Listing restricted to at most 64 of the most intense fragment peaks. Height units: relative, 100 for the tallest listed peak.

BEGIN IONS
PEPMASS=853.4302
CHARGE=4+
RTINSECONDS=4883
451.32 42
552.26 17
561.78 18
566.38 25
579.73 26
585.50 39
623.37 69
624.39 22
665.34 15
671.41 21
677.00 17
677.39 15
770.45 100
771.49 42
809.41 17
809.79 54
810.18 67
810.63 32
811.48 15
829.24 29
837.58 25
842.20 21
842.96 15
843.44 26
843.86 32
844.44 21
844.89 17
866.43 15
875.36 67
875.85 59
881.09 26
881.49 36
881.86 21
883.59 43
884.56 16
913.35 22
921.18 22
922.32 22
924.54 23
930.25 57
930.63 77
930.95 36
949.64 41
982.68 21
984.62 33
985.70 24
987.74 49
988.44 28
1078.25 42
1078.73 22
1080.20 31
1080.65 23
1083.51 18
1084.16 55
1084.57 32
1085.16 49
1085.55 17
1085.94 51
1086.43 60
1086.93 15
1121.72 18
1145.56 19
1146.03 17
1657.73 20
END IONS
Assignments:
* 451.32 = y1 +K(+304.21)
* 566.38 = y2 +D
* 623.37 = y3 +G
* 770.45 = y4 +F
* 883.59 = y5 +L
* 984.62 = y6 +T
* 1121.72 = y7 +H
* 677.39 = y12^3+
* 665.34 = b3 +(+304.21)-TC(+57.02)V
* 1657.73 = b12
* 829.24 = b12^2+
* 1145.56 = b15^2+ +K(+304.21)SL
* 809.79 = b16^3+ +H
* 843.44 = b17^3+ +T
* 881.49 = b18^3+ +L
* 930.25 = b19^3+ +F
* 987.74 = b21^3+ +GD
* 866.43 = y5-NH3
* 1080.20 = b14-H2O^2+
* 624.39 = y3 isotope
* 771.49 = y4 isotope
* 884.56 = y5 isotope
* 985.70 = y6 isotope
Peptide: (+304.21)-TC(+57.02)VADESAEN(+0.98)C(+57.02)DK(+304.21)SLHTLFGDK(+304.21)
Match probability: 80%

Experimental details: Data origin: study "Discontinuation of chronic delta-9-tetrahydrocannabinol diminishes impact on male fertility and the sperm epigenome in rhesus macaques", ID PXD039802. Species sampled: Macaca mulatta. Sample details: run type: fraction series; material: seminal fluid; mixed conditions: pre-THC, moderate THC, heavy THC and post-discontinuation samples plus pooled reference. The proteins underwent trypsin digestion. Measurements were performed with Orbitrap Fusion as the instrument. MS2 resolution: low (0.5 m/z tolerance).